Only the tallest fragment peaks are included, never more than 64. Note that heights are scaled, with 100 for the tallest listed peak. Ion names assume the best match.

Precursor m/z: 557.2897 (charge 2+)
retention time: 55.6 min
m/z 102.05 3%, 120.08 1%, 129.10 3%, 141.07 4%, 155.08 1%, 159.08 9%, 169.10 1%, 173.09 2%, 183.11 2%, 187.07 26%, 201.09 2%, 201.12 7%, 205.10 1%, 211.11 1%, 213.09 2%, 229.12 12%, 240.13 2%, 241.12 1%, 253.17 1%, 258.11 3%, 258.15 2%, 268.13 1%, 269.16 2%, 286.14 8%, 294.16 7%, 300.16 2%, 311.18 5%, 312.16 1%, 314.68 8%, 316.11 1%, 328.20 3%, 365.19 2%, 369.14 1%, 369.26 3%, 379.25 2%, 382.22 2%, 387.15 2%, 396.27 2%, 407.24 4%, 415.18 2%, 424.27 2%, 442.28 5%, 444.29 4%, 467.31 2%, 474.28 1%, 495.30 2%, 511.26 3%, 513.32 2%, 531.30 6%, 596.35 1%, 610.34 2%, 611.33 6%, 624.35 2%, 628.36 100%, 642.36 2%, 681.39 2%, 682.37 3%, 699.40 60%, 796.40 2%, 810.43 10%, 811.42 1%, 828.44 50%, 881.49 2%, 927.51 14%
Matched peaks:
m/z 205.10: y1
m/z 474.28: y3
m/z 531.30: y4
m/z 628.36: y5
m/z 314.68: y5²⁺
m/z 699.40: y6
m/z 828.44: y7
m/z 927.51: y8
m/z 187.07: b2
m/z 286.14: b3
m/z 415.18: b4
m/z 796.40: b8
m/z 611.33: y5-NH3
m/z 682.37: y6-NH3
m/z 810.43: y7-H2O
m/z 811.42: y7-NH3
m/z 268.13: b3-H2O
m/z 159.08: a2
m/z 258.15: a3
m/z 155.08: PG internal
m/z 169.10: AP internal
m/z 173.09: EA-CO internal
m/z 201.09: EA internal
m/z 201.12: EV-CO internal
m/z 211.11: EV-H2O internal
m/z 229.12: EV internal
m/z 300.16: VEA internal
m/z 311.18: PGR internal
m/z 382.22: APGR internal
m/z 424.27: PGRL internal
m/z 102.05: immonium E
Match: GEVEAPGRLW
Reliability: confident, 99%
PTMs: none | Elemental formula: C50H76N14O15 | Precursor error: +3.0 ppm | Intensity explained: 82% | Bond coverage: 8 of 9 | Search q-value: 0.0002 | Protein: Bifunctional polynucleotide phosphatase/kinase (PNKP, Q96T60) | Protein's organism: Homo sapiens | Measured neutral mass: 1112.565 Da

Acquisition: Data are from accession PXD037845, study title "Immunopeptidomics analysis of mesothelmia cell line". Origin (species): Homo sapiens. A protease was not used on the sample before the peptides were measured. The spectra were recorded on Orbitrap Fusion.